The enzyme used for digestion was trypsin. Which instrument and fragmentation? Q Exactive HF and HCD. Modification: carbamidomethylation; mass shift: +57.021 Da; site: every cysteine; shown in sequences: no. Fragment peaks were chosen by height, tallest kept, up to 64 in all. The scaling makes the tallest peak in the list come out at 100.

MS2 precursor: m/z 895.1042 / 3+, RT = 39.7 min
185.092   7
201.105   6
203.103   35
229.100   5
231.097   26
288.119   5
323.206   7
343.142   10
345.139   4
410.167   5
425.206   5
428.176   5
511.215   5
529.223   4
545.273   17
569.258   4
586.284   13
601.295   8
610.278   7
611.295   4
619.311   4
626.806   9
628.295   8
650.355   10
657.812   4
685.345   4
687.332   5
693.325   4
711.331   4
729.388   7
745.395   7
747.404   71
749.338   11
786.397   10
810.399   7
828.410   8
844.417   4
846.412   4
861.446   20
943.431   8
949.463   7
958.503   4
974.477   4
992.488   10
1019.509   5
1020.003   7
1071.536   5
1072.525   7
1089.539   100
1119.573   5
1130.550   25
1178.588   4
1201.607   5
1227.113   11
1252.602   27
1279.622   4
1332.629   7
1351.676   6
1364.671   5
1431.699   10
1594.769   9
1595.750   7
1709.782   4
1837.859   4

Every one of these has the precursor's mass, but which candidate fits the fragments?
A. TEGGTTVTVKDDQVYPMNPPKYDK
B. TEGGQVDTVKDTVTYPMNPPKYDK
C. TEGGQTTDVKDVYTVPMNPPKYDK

It is A, TEGGTTVTVKDDQVYPMNPPKYDK. Series b and y, matched ions: 22 for A, 17 for B and 13 for C.

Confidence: 99%
Peaks accounted for: 425.206 y3 | 650.355 y5 | 747.404 y6 | 861.446 y7 | 992.488 y8 | 1252.602 y10 | 626.806 y10++ | 1351.676 y11 | 1709.782 y14 | 1837.859 y15 | 1019.509 y17++ | 1119.573 y19++ | 1227.113 y22++ | 231.097 b2 | 288.119 b3 | 345.139 b4 | 846.412 b9 | 1089.539 b11 | 545.273 b11++ | 1332.629 b13 | 1431.699 b14 | 1594.769 b15 | 729.388 y6-H2O | 844.417 y7-NH3 | 974.477 y8-H2O | 428.176 b5-H2O | 529.223 b6-H2O | 628.295 b7-H2O | 828.410 b9-H2O | 1071.536 b11-H2O | 1072.525 b11-NH3 | 657.812 b13-H2O++ | 203.103 a2 | 201.105 internal-PM-CO | 229.100 internal-PM | 323.206 internal-PPK | 343.142 internal-PMN | 601.295 internal-PPKYD | 1020.003 y17++ M+1